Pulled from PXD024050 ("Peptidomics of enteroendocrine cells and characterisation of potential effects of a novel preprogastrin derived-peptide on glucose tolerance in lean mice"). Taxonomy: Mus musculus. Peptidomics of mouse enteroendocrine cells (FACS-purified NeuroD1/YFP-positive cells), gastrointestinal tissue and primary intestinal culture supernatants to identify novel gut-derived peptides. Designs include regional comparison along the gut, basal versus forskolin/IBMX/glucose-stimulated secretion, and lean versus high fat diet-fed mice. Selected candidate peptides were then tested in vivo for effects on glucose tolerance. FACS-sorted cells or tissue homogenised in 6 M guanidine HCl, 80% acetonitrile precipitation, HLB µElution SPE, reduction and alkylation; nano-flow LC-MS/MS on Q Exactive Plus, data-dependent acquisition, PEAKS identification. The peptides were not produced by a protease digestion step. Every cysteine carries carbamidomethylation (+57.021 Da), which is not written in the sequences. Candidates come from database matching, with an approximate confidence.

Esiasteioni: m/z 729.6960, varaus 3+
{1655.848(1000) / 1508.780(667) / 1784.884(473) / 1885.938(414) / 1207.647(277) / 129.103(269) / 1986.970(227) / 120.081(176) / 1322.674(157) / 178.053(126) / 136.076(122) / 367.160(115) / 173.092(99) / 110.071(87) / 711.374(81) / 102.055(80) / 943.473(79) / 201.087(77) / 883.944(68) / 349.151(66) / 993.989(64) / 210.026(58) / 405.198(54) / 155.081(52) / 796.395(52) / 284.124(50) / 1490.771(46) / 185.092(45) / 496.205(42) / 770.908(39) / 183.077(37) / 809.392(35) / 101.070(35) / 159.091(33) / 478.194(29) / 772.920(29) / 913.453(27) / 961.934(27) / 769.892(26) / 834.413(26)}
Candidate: EATTEFSVDARALTQTGGPHV
Probability: 90%
Next best: none found
Mods: none; Formula: C93H147N27O34; Precursor error: +2.6 ppm; From protein: Filamin-A (Flna, Q8BTM8); Order not fixed by the main ion series: E1-A2, A10-L13, T14-V21
Explained peaks:
{1655.848(1000) <y(16)> / 1508.780(667) <y(15)> / 1784.884(473) <y(17)> / 1885.938(414) <y(18)> / 1207.647(277) <y(12)> / 129.103(269) <none> / 1986.970(227) <y(19)> / 120.081(176) <immonium F> / 1322.674(157) <y(13)> / 178.053(126) <none> / 136.076(122) <none> / 367.160(115) <none> / 173.092(99) <a(2)> / 110.071(87) <immonium H> / 711.374(81) <y(14)++> / 102.055(80) <a(1)> / 943.473(79) <y(18)++> / 201.087(77) <b(2)> / 883.944(68) <y(17)-H2O++> / 349.151(66) <none> / 993.989(64) <y(19)++> / 210.026(58) <none> / 405.198(54) <none> / 155.081(52) <internal GP> / 796.395(52) <y(8)> / 284.124(50) <b(3)-H2O> / 1490.771(46) <y(15)-H2O> / 185.092(45) <none> / 496.205(42) <none> / 770.908(39) <none> / 183.077(37) <b(2)-H2O> / 809.392(35) <none> / 101.070(35) <immonium Q> / 159.091(33) <none> / 478.194(29) <none> / 772.920(29) <none> / 913.453(27) <none> / 961.934(27) <none> / 769.892(26) <none> / 834.413(26) <none>}